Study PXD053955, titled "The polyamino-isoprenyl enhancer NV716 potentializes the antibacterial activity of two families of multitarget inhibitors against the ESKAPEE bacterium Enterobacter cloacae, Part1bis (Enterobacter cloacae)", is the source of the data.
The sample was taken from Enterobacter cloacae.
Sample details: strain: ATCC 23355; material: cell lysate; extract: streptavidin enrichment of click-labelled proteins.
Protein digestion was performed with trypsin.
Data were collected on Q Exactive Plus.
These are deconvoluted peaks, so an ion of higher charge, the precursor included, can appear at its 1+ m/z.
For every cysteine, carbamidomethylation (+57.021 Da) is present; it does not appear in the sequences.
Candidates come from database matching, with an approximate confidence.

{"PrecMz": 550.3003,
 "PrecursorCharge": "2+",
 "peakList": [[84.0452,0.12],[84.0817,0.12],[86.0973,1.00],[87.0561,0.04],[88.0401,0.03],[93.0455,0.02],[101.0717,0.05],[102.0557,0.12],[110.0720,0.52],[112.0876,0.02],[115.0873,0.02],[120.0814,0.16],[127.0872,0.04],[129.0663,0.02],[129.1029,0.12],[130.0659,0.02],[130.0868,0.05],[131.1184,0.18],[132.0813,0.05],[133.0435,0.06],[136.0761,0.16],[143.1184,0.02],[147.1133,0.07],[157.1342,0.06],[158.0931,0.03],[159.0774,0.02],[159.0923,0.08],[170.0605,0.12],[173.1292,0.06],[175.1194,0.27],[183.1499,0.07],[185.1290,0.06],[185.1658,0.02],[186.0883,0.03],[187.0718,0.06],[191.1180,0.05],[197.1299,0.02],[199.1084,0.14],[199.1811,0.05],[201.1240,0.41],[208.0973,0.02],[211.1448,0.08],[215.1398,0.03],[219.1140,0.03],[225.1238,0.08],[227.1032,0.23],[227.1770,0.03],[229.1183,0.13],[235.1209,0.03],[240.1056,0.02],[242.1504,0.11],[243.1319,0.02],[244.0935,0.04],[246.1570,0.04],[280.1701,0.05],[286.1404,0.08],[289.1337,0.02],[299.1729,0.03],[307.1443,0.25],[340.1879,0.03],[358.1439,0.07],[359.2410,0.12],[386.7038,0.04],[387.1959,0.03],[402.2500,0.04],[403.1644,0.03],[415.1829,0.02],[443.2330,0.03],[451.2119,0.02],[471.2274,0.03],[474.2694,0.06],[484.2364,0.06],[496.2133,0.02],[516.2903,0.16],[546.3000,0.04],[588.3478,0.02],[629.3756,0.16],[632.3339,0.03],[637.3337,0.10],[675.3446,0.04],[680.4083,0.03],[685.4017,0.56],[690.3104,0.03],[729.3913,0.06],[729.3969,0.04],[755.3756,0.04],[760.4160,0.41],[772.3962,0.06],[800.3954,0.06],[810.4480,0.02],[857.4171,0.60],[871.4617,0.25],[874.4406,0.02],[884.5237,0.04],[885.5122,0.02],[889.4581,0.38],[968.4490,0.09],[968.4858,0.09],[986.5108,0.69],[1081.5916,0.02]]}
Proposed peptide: LPEMINQVR
Certainty: 0.99
Modifications: none; Formula: C47H82N14O14S; Theoretical neutral mass: 1098.5856 Da; Precursor mass error: +0.4 ppm; Bond coverage: 7 of 8; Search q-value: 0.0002; Protein: tRNA-2-methylthio-N(6)-dimethylallyladenosine synthase (miaB, A0A2J0NT78); Location: 111-119; Organism: Enterobacter cloacae; Neutral mass: 1098.586 Da; Order taken from the database: Q7-V8
Assignments:
86.0973	immonium L/I
986.5108	y8
760.4160	y6
889.4581	y7
175.1194	y1
516.2903	y4
629.3756	y5
102.0557	immonium E
84.0452	immonium E-H2O
211.1448	b2
183.1499	a2
358.1439	internal PEM
101.0717	immonium Q
402.2500	y3
87.0561	immonium N
471.2274	b4
158.0931	y1-NH3
340.1879	b3
443.2330	a4
112.0876	immonium R-NH3